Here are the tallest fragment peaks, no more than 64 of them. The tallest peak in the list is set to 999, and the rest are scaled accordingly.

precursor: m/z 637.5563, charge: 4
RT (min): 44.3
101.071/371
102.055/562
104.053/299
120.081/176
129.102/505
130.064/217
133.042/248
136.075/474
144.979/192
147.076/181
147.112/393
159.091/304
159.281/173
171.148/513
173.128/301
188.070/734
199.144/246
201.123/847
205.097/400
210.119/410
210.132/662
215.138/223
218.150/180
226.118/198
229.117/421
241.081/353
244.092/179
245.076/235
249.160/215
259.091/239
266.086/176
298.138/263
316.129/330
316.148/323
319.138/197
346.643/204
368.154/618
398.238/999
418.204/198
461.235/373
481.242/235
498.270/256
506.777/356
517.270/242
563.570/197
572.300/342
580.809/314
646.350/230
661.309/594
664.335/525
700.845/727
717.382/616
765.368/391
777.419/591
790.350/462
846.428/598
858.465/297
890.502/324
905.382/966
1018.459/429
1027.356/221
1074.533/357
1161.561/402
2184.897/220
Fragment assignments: immonium Q 101.071, immonium E 102.055, immonium M 104.053, y1-H2O 129.102, y1 147.112, y2-NH3 201.123, y2 218.150, y4 461.235, b9-NH3++ 498.270, b9++ 506.777, b10++ 572.300, y6 661.309, b12++ 700.845, b13++ 765.368, y7 790.350, y8 905.382, y9 1018.459
Top candidate: RKLDGQVNTMQEELDEAENEAK
Certainty: 0.90
Other possibilities: none
Error: +1.7 ppm | Backbone bonds with an ion: 10 of 21 | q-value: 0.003 | Observed mass: 2546.196 Da

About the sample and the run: Source organism: Actinia fragacea. The protease used was trypsin. Instrument for these spectra: Q Exactive HF.